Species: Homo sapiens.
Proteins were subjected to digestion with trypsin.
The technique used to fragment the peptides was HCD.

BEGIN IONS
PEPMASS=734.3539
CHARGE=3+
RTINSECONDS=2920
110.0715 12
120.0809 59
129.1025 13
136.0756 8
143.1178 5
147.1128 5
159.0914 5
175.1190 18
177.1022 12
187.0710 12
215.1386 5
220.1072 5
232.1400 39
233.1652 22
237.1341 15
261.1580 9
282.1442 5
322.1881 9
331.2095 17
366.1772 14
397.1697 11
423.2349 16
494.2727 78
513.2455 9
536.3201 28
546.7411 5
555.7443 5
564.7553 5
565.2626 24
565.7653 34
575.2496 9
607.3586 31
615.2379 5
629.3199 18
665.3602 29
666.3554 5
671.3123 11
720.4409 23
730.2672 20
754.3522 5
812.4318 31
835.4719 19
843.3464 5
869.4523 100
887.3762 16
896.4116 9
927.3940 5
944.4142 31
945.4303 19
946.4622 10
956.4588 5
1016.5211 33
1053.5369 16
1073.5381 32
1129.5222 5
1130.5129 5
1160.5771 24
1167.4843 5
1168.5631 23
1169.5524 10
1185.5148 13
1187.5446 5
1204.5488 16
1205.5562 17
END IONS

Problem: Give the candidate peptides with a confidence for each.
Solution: VHEFTGTDGPSGFGFELTFR [fairly confident, 90%]

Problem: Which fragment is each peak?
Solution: {"imm(H)": 110.0715, "imm(F)": 120.0809, "y1": 175.1190, "internal LT": 215.1386, "b2": 237.1341, "y2": 322.1881, "b3": 366.1772, "y3": 423.2349, "b4": 513.2455, "y4": 536.3201, "b11-H2O(2+)": 555.7443, "b11(2+)": 564.7553, "y11(2+)": 629.3199, "y5": 665.3602, "b6": 671.3123, "b7-H2O": 754.3522, "y6": 812.4318, "y7": 869.4523, "b8": 887.3762, "b9": 944.4142, "y8": 1016.5211, "y9": 1073.5381, "y10": 1160.5771, "b12": 1185.5148}

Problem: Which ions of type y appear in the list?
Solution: y1, y2, y3, y4, y5, y6, y7, y8, y9, y10 and y11.

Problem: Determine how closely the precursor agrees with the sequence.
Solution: Using the theoretical m/z of 734.3481, one obtains an error of +7.9 ppm.